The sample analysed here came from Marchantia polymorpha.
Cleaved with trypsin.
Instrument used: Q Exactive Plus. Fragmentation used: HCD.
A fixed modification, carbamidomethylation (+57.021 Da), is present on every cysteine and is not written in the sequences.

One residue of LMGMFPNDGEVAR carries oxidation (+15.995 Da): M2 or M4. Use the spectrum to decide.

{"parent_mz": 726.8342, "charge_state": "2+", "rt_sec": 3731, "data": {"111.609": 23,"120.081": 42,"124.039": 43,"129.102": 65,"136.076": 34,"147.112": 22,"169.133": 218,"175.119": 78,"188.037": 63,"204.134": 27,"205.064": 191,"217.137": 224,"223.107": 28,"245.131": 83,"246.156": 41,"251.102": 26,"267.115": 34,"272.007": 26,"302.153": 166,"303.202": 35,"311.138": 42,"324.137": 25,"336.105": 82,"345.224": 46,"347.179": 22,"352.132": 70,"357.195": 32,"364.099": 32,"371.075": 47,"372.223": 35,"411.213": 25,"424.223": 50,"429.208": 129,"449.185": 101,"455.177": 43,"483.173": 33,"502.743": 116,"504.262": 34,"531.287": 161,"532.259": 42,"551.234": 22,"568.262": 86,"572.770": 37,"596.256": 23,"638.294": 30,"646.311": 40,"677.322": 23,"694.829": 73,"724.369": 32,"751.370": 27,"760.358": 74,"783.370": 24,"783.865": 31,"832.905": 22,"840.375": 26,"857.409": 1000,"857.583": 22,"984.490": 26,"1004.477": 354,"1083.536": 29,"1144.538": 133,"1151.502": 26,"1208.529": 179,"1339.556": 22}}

The peptide is LMGM[+15.9949]FPNDGEVAR; the site is M4. Ion(s) b2 at 245.131, b3 at 302.153 and y11 at 1208.529: match for M4, no match for M2.

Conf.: 0.99
Explained peaks: 120.081 = imm(F), 175.119 = y1, 205.064 = internal-GM[+15.9949], 217.137 = a2, 245.131 = b2, 246.156 = y2, 302.153 = b3, 336.105 = internal-MGM[+15.9949], 345.224 = y3, 352.132 = internal-GM[+15.9949]F, 429.208 = y8++, 449.185 = b4, 483.173 = internal-MGM[+15.9949]F, 502.743 = y9++, 531.287 = y5, 532.259 = b5-CH4SO, 568.262 = a5, 596.256 = b5, 646.311 = y6, 694.829 = prec-CH4SO++, 760.358 = y7, 840.375 = y8-NH3, 857.409 = y8, 1004.477 = y9, 1144.538 = y11-CH4SO, 1151.502 = y10, 1208.529 = y11